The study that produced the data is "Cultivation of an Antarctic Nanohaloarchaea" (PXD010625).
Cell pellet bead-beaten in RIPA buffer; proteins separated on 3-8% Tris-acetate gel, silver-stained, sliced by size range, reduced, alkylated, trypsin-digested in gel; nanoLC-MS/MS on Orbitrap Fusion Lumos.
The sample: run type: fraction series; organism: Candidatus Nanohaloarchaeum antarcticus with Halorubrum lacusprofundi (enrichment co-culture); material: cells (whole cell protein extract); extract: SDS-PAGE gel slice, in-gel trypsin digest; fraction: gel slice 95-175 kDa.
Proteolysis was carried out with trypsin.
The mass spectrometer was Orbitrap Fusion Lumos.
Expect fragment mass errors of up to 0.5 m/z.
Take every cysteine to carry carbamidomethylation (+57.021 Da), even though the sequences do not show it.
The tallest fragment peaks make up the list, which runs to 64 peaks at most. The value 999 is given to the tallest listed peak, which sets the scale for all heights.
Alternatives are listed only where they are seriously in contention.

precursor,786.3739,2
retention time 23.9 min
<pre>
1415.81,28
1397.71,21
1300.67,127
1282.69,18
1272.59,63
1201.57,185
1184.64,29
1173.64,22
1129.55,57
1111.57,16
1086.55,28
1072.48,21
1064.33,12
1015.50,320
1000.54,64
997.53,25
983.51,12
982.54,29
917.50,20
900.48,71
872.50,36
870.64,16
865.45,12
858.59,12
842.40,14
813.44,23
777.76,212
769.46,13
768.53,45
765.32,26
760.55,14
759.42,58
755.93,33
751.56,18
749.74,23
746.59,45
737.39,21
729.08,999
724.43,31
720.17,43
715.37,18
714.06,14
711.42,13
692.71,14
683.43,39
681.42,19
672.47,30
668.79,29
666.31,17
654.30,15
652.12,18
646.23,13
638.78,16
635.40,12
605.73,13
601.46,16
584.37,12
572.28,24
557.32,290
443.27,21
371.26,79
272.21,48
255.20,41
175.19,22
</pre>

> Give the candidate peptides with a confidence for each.
DGNREQLSDGEVPR
Certainty: secure

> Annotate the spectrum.
175.19,y1
255.20,y2-NH3
272.21,y2
371.26,y3
443.27,b4
557.32,y5
572.28,b5
672.47,y6
683.43,b6-NH3
729.08,y13 2+
759.42,y7
760.55,y7 M+1
777.76,precursor-H2O 2+
813.44,b7
900.48,b8
982.54,y9-H2O
997.53,b9-H2O
1000.54,y9
1015.50,b9
1072.48,b10
1129.55,y10
1173.64,a11
1184.64,b11-NH3
1201.57,b11
1272.59,a12
1300.67,b12
1397.71,b13